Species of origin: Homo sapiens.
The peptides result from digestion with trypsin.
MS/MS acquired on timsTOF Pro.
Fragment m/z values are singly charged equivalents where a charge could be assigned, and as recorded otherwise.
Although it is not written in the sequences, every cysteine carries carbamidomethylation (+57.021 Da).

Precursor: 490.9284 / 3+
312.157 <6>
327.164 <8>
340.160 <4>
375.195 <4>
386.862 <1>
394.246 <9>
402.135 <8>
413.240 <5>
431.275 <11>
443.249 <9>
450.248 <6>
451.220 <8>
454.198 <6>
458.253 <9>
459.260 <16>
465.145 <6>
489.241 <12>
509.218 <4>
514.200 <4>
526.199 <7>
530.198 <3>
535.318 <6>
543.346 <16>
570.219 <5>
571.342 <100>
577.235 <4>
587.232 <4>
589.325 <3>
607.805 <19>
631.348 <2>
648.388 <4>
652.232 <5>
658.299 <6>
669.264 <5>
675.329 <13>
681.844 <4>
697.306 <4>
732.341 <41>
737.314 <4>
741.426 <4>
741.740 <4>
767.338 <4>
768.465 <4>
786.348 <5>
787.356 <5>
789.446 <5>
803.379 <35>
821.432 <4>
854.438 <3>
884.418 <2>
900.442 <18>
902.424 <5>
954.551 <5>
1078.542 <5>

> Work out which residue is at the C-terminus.
Lysine, i.e. K.

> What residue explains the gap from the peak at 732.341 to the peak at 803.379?
It works out to 71.038, which fits alanine (A) (residue mass 71.037).

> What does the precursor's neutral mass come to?
1469.763 Da. Working: subtract the proton mass 1.00728 from the m/z, then multiply by 3.

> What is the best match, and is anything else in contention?
KSELLPAGWNNNK
Est. probability: 99%

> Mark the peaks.
571.342 = b(5), 732.341 = y(6), 803.379 = y(7), 900.442 = y(8), 543.346 = a(5), 675.329 = y(5), 489.241 = y(4), 443.249 = SELL internal, 458.253 = b(4), 327.164 = b(3)-H2O, 658.299 = y(5)-NH3, 786.348 = y(7)-NH3, 375.195 = y(3)

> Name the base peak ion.
The peak at m/z 571.342 belongs to b(5), i.e. the first 5 residues (KSELL), charge 1+.

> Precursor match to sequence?
The calculated value is m/z 490.9282, and the resulting error is +0.5 ppm.

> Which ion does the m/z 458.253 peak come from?
It is b(4) at m/z 458.253: the first 4 residues (KSEL), charge 1+.

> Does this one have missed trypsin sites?
The sequence shows 1: after K1.